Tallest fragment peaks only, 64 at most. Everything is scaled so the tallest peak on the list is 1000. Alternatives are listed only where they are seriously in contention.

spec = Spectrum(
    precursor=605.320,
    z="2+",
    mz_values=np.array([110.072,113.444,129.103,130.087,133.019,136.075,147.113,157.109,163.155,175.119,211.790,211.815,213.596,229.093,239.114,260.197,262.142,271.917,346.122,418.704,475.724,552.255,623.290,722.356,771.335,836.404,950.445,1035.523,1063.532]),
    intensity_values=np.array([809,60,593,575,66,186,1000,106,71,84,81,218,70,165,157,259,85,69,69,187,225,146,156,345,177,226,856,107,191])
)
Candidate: RHEEAVNNIK (0.99)
PTMs: none
Intensity explained: 80%
Backbone bonds with an ion: 6 of 9
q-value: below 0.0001
Source protein: tRNA 5-hydroxyuridine methyltransferase (trmR, O32036)
Residues: 90-99
Precursor neutral mass: 1208.625 Da
Peak identities: y1 147.113 | y2 260.197 | b4 552.255 | b5 623.290 | b6 722.356 | b7 836.404 | b7^2 418.704 | b8 950.445 | b8^2 475.724 | b9 1063.532 | y1-H2O 129.103 | y1-NH3 130.087 | y9-H2O 1035.523 | NN internal 229.093 | immonium H 110.072

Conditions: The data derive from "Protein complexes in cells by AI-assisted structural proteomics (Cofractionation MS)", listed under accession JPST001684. Source organism: Bacillus subtilis subsp. subtilis str. 168. Experimental condition: strain: 168. The protein sample was treated with trypsin for digestion. Recorded on Q Exactive.